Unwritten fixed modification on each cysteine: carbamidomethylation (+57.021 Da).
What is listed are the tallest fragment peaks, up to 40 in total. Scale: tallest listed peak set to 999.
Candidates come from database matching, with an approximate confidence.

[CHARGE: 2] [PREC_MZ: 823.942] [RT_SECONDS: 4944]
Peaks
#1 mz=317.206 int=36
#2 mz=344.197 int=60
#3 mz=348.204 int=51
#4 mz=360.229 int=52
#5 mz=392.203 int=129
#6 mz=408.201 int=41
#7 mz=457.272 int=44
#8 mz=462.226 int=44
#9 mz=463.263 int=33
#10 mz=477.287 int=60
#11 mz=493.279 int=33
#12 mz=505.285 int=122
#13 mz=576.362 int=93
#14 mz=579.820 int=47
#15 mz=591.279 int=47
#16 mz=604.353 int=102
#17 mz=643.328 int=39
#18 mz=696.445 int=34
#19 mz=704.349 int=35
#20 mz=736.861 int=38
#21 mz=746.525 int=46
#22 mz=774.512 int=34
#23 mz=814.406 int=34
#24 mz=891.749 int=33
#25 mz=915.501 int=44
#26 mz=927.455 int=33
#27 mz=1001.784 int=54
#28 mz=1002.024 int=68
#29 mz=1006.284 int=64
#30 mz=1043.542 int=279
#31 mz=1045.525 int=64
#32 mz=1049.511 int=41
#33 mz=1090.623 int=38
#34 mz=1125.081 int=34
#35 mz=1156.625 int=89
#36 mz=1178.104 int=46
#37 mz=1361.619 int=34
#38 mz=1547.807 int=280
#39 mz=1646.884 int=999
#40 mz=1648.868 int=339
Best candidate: VPFFLPEIIEDTAR
How sure: secure
Elemental formula: C78H119N17O22
Explained intensity: 54%
Protein's organism: Flavobacterium johnsoniae
Observed mass: 1645.869 Da
Stretches of unproven order: P2-F3, P6-I8, D11-R14
Interpreted peaks:
ion	m/z
b(3)	344.197
y(4)	462.226
int. PFFL	505.285
y(5)	591.279
b(5)	604.353
y(6)	704.349
y(9)	1043.542
y(10)	1156.625
y(13)	1547.807
parent	1646.884

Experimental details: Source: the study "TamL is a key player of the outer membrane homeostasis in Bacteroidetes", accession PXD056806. In terms of species, the sample is from Flavobacterium johnsoniae. Sample details: medium: CYE medium. Protein digestion was performed with trypsin. Spectra were acquired on timsTOF Pro.